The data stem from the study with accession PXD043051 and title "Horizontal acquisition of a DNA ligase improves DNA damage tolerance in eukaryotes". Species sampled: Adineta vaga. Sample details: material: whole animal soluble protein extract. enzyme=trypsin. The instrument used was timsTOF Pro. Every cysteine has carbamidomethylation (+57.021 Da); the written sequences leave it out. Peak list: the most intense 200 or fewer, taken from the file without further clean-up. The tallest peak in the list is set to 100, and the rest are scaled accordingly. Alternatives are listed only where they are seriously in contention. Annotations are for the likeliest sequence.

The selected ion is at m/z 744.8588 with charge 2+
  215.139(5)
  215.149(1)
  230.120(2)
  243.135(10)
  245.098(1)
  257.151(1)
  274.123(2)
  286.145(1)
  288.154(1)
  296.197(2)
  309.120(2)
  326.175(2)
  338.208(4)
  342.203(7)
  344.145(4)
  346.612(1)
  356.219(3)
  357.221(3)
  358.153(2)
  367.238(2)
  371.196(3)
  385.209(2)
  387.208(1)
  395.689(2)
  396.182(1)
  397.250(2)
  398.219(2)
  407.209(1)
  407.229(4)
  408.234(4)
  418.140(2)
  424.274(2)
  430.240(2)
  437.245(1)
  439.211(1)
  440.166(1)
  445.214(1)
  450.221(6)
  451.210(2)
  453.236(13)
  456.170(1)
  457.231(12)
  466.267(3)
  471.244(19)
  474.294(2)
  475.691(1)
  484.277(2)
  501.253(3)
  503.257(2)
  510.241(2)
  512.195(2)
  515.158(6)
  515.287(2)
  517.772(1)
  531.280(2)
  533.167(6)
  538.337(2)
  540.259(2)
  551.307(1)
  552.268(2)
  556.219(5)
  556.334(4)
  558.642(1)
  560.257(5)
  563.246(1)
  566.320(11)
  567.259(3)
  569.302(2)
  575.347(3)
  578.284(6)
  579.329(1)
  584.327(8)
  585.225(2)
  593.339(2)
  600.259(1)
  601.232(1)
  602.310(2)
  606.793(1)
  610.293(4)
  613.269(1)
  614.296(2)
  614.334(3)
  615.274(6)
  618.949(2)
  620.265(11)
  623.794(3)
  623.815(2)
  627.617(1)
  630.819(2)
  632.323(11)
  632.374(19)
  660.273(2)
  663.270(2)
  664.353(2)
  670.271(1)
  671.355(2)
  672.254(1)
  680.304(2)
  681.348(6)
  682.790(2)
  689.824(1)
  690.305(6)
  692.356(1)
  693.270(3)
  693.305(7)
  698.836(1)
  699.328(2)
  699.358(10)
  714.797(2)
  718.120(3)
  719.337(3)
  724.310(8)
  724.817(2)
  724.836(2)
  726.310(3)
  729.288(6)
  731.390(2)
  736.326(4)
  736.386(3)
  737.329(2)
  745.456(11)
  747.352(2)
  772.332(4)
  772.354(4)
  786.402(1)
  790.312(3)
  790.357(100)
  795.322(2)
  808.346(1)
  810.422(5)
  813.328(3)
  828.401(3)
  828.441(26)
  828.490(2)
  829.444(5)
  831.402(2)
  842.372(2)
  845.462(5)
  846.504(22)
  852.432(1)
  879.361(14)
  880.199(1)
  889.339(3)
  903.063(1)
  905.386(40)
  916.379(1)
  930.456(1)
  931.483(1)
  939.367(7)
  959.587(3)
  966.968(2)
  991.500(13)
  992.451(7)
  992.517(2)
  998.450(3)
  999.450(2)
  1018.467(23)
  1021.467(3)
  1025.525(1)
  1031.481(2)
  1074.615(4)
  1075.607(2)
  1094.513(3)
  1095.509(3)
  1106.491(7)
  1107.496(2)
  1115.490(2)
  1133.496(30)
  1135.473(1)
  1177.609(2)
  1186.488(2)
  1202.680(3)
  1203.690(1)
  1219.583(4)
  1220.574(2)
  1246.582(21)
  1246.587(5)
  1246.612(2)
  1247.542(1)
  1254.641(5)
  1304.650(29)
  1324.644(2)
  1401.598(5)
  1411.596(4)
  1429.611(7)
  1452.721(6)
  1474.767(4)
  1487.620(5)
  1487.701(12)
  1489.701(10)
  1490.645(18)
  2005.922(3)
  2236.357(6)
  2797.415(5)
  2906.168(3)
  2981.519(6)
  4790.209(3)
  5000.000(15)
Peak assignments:
y4	450.221
y5	578.284
y6	693.305
y7	790.357
y8	905.386
y9	1018.467
y10	1133.496
y10++	567.259
y11	1246.582
y11++	623.794
b2	243.135
b3	356.219
b4	471.244
b5	584.327
b6	699.358
y7-H2O	772.354
y10-H2O	1115.490
y11-NH3++	615.274
b3-H2O	338.208
b4-H2O	453.236
b5-H2O	566.320
b6-H2O	681.348
a2	215.139
a5	556.334
internal-LLD	342.203
internal-DLD	344.145
internal-DPDQ	456.170
internal-LDLD	457.231
Possible peptides: {"ELLDLDPDQESSK": "99%"}
Mods: none; Chemical formula: C62H101N15O27; Explained intensity: 37%; Bonds covered: 8 of 12